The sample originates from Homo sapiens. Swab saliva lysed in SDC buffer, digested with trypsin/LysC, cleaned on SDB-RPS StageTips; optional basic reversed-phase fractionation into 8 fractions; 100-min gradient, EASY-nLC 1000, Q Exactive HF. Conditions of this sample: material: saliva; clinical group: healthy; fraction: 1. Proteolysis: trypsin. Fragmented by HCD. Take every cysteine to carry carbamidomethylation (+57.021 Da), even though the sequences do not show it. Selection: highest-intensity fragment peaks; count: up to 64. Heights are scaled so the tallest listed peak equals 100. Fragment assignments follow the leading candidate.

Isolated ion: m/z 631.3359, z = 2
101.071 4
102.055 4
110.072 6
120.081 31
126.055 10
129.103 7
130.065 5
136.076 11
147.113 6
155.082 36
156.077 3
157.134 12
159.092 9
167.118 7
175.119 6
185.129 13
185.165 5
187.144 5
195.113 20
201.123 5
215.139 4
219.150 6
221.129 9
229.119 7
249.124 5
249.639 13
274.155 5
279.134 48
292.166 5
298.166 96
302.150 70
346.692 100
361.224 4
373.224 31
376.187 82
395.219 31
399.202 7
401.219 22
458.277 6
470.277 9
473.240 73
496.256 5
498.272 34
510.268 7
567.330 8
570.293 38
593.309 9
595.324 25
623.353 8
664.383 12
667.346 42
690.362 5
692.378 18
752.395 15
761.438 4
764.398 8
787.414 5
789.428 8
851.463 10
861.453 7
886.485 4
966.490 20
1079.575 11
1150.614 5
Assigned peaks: y1+ (175.119)
Top candidate: (+42.01)-RDSPPPPARAR
Estimated probability: 0.50
Neutral mass: 1260.657 Da